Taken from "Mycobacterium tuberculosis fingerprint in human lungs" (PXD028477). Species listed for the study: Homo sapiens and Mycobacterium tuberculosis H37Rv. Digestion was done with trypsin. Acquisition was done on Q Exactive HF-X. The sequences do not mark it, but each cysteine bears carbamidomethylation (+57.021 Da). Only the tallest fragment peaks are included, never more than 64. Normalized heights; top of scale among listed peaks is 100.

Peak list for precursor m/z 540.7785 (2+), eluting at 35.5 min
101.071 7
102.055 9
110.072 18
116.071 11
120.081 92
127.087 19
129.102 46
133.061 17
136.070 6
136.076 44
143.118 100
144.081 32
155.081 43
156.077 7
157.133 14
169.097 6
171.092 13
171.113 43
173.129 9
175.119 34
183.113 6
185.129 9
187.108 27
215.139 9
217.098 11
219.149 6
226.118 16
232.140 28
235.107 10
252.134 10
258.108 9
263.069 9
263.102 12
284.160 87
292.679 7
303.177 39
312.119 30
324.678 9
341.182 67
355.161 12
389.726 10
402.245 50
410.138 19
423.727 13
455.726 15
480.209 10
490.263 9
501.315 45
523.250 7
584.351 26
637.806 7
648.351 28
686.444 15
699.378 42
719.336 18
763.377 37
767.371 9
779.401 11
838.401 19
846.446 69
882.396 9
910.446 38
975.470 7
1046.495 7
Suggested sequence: AVFDM[+15.9949]VVAGR
How sure: 99%
Modifications: oxidation on M5
Calculated mass: 1079.5434 Da
Precursor mass error: -0.8 ppm
Protein: Polyribonucleotide nucleotidyltransferase (pnp, P9WI57)
Protein's organism: Mycobacterium tuberculosis
Neutral mass: 1079.542 Da
Marked peaks: {"143.118": "a2", "120.081": "immonium F", "846.446": "y8-CH4SO", "402.245": "y4", "501.315": "y5", "171.113": "b2", "699.378": "y7-CH4SO", "303.177": "y3", "910.446": "y8", "763.377": "y7", "175.119": "y1", "648.351": "y6", "232.140": "y2", "584.351": "y6-CH4SO", "410.138": "FDM[+15.9949] internal", "455.726": "y8 2+", "423.727": "y8-CH4SO 2+", "324.678": "y6 2+", "292.679": "y6-CH4SO 2+"}
Likely interfering peptide: LAYLDAHATSQFER, charge 3, m/z 541.27; its peaks: b2 185.129, y6 767.371, y7 838.401, y8 975.470, y9 1046.495